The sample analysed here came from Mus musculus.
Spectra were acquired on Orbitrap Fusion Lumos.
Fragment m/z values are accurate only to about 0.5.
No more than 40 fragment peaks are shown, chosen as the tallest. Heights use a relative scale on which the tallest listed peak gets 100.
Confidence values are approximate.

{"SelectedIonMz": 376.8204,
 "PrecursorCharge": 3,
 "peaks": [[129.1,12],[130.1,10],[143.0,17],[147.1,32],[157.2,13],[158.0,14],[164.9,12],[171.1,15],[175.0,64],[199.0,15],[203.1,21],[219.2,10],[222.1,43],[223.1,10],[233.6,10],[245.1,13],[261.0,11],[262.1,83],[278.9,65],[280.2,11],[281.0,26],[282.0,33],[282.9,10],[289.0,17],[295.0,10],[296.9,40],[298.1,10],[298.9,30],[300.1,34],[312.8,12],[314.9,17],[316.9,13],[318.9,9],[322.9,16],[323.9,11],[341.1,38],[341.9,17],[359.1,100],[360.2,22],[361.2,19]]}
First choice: (ac)-S(ph)EGKEDVDK
Match confidence: near certain, 98%
Also possible: n/a
PTMs: acetylation on the N-terminus and phosphorylation on S1; Elemental formula: C42H70N11O23P; Mass error: +0.9 ppm; Bonds covered: 2 of 8; Species: Mus musculus
Peak labels:
| m/z | ion |
|---|---|
| 262.1 | y2 |
| 147.1 | y1 |